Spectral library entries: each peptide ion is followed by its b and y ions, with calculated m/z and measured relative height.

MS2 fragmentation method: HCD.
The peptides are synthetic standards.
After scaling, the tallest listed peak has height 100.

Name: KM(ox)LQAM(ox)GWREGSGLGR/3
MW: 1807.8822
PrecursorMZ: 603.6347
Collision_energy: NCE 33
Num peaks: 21
175.119 49 y1
195.114 30 b3++
232.140 6 y2
276.138 19 b2
345.224 2 y3
389.222 4 b3
402.246 8 y4
416.225 6 y8++
489.278 6 y5
509.265 8 y9++
537.776 32 y10++
546.299 21 y6
567.781 2 b9++
588.317 4 b5
611.293 13 y11++
646.812 40 y12++
675.342 17 y7
710.841 43 y13++
732.840 4 b13++
767.383 100 y14++
840.901 23 y15++

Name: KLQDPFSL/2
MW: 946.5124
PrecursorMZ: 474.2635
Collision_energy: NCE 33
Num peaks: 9
132.102 81 y1
219.134 100 y2
242.186 14 b2
370.245 24 b3
463.255 7 y4
485.272 85 b4
582.325 32 b5
729.393 70 b6
816.425 27 b7

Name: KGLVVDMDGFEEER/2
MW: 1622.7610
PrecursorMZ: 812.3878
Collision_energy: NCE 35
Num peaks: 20
175.119 45 y1
186.124 11 b2
299.208 34 b3
304.162 30 y2
398.276 53 b4
433.204 15 y3
497.345 12 b5
562.247 3 y4
612.372 9 b6
709.315 4 y5
743.412 3 b7
766.337 100 y6
858.439 7 b8
881.364 21 y7
1012.404 59 y8
1127.431 68 y9
1226.499 70 y10
1325.568 24 y11
1438.652 4 y12
1495.673 9 y13

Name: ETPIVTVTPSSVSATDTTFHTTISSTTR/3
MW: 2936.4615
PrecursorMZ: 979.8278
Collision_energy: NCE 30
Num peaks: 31
175.119 7 y1
231.098 3 b2
276.167 2 y2
328.150 2 b3
441.234 11 b4
464.246 4 y4
540.303 11 b5
551.278 19 y5
641.350 4 b6
664.362 6 y6
765.410 11 y7
784.881 3 y14++
820.400 3 y15++
863.916 11 y16++
866.458 21 y8
913.450 6 y17++
956.966 9 y18++
1000.482 4 y19++
1003.517 29 y9
1049.008 100 y20++
1099.532 56 y21++
1149.066 9 y22++
1150.585 14 y10
1199.590 21 y23++
1249.125 10 y24++
1251.633 10 y11
1352.680 14 y12
1467.707 9 y13
1568.755 10 y14
1639.792 3 y15
1726.824 14 y16

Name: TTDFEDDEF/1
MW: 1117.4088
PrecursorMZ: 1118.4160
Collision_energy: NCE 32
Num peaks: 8
166.086 4 y1
203.103 26 b2
295.129 4 y2
318.130 100 b3
465.198 18 b4
594.241 5 b5
709.268 6 b6
824.294 4 b7

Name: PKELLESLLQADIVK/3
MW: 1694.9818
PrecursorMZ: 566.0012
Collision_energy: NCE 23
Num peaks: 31
147.113 10 y1
226.155 3 b2
246.181 5 y2
337.198 12 y6++
355.708 8 b6++
359.265 3 y3
393.740 32 y7++
399.224 9 b7++
450.282 7 y8++
455.766 35 b8++
468.282 3 b4
474.292 9 y4
493.798 8 y9++
512.308 31 b9++
545.329 41 y5
558.319 3 y10++
576.337 18 b10++
581.366 9 b5
611.856 4 b11++
614.861 1 y11++
669.369 7 b12++
673.388 100 y6
710.408 15 b6
725.911 5 b13++
775.445 6 b14++
786.472 67 y7
797.440 22 b7
899.556 6 y8
910.524 34 b8
986.588 8 y9
1023.608 8 b9

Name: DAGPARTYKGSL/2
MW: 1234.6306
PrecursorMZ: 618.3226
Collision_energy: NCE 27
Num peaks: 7
496.780 17 y9++
509.259 33 b10++
525.291 50 y10++
552.775 50 b11++
560.809 100 y11++
832.395 33 b8
960.490 33 b9

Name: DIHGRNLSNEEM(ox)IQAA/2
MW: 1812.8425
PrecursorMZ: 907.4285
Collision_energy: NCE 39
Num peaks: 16
161.092 4 y2
229.118 4 b2
366.177 63 b3
423.199 6 b4
447.233 20 b8++
504.254 37 b9++
568.776 89 b10++
579.300 17 b5
633.297 100 b11++
693.343 22 b6
706.815 18 b12++
806.427 33 b7
893.459 19 b8
1007.502 31 b9
1136.544 33 b10
1265.587 45 b11

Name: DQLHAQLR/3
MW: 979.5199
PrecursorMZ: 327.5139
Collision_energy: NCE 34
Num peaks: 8
175.119 44 y1
244.093 6 b2
288.203 36 y2
312.682 100 y5++
369.224 8 y6++
416.262 25 y3
487.299 84 y4
624.358 12 y5

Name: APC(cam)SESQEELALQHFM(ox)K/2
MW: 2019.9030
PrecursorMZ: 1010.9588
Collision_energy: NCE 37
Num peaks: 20
147.113 11 y1
169.097 63 b2
294.148 49 y2
329.128 100 b3
416.160 27 b4
441.217 43 y3
545.202 19 b5
578.276 69 y4
706.334 20 y5
760.293 9 b7
819.418 21 y6
889.336 18 b8
890.455 30 y7
1003.539 19 y8
1018.378 12 b9
1131.462 24 b10
1202.499 11 b11
1261.625 13 y10
1315.583 9 b12
1476.715 13 y12

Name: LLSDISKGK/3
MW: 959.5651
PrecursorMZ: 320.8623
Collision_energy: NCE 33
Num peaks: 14
147.113 13 y1
204.134 60 y2
227.175 7 b2
266.676 4 y5++
324.190 3 y6++
332.229 40 y3
367.706 6 y7++
419.261 100 y4
429.234 2 b4
532.345 42 y5
542.318 1 b5
629.350 3 b6
647.372 28 y6
734.404 40 y7

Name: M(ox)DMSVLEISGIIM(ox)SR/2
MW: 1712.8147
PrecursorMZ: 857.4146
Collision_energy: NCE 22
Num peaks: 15
394.110 40 b3
409.186 20 y3
522.270 40 y4
580.211 20 b5
692.376 60 y6
693.295 20 b6
779.408 100 y7
822.337 20 b7
892.492 60 y8
935.421 40 b8
1021.535 80 y9
1022.453 20 b9
1134.619 100 y10
1233.687 20 y11
1320.719 20 y12

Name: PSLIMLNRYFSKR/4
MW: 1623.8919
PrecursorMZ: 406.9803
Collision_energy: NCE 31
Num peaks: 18
175.119 23 y1
185.092 11 b2
298.176 33 b3
303.214 4 y2
324.179 1 y7+++
361.873 2 y8+++
390.246 11 y3
405.554 1 y9+++
411.260 21 b4
428.743 4 y6++
443.248 2 y10+++
463.268 4 b8++
485.764 61 y7++
537.314 4 y4
542.301 100 b5
607.827 88 y9++
664.369 60 y10++
720.911 3 y11++

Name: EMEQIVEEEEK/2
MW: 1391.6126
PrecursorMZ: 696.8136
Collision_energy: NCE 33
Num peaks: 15
147.113 19 y1
261.090 24 b2
276.155 23 y2
381.679 2 y6++
390.133 7 b3
405.198 23 y3
518.192 7 b4
534.241 34 y4
631.276 5 b5
632.292 2 y10++
663.283 60 y5
762.352 100 y6
875.436 45 y7
1003.494 16 y8
1132.537 20 y9